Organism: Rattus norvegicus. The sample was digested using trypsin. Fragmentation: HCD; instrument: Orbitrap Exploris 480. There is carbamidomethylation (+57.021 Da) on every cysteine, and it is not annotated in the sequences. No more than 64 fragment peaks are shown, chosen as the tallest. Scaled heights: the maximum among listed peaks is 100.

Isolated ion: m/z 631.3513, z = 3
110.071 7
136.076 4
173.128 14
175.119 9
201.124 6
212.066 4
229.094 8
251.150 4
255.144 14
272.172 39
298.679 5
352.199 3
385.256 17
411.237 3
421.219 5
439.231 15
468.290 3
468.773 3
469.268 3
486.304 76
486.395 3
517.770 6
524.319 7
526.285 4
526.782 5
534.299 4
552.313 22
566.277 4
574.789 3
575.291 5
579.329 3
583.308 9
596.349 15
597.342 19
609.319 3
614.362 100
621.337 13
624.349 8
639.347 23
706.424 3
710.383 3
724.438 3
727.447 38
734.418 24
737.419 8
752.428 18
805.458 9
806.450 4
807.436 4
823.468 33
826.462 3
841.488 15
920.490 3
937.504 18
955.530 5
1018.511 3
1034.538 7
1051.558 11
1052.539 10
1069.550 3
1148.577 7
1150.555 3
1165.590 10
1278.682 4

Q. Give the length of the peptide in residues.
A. 17 residues in total.

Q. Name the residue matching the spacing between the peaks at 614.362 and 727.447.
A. Taking the difference yields 113.085, in agreement with leucine or isoleucine (L/I), residue mass 113.084.

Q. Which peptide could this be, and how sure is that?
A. SLTHLSLANNNLQTLPR (prob. 99%)

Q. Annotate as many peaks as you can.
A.
m/z 175.12: y1+
m/z 272.17: y2+
m/z 385.26: y3+
m/z 486.30: y4+
m/z 614.36: y5+
m/z 727.45: y6+
m/z 841.49: y7+
m/z 955.53: y8+
m/z 201.12: b2+
m/z 439.23: b4+
m/z 552.31: b5+
m/z 639.35: b6+
m/z 752.43: b7+
m/z 823.47: b8+
m/z 937.50: b9+
m/z 1051.56: b10+
m/z 526.29: b10++
m/z 1165.59: b11+
m/z 583.31: b11++
m/z 1278.68: b12+
m/z 255.14: y2-NH3+
m/z 468.29: y4-H2O+
m/z 596.35: y5-H2O+
m/z 597.34: y5-NH3+
m/z 298.68: y5-H2O++
m/z 1052.54: y9-NH3+
m/z 526.78: y9-NH3++
m/z 421.22: b4-H2O+
m/z 534.30: b5-H2O+
m/z 621.34: b6-H2O+
m/z 734.42: b7-H2O+
m/z 805.46: b8-H2O+
m/z 920.49: b9-NH3+
m/z 1034.54: b10-NH3+
m/z 517.77: b10-NH3++
m/z 1148.58: b11-NH3+
m/z 574.79: b11-NH3++
m/z 173.13: a2+
m/z 411.24: a4+
m/z 524.32: a5+
m/z 724.44: a7+
m/z 229.09: internal NN
m/z 251.15: internal HL
m/z 352.20: internal LTH
m/z 110.07: imm(H)

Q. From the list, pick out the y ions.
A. y1, y2, y3, y4, y5, y6, y7 and y8.

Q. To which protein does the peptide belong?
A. Leucine-rich repeat LGI family, member 3 (Lgi3, D3ZN61), residues 137 to 153 (other genes whose proteins hold it: 1).

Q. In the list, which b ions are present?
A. b2, b4, b5, b6, b7, b8, b9, b10, b11 and b12.

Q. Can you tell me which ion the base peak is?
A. m/z 614.362, ion y5+, the last 5 residues (QTLPR), charge 1+.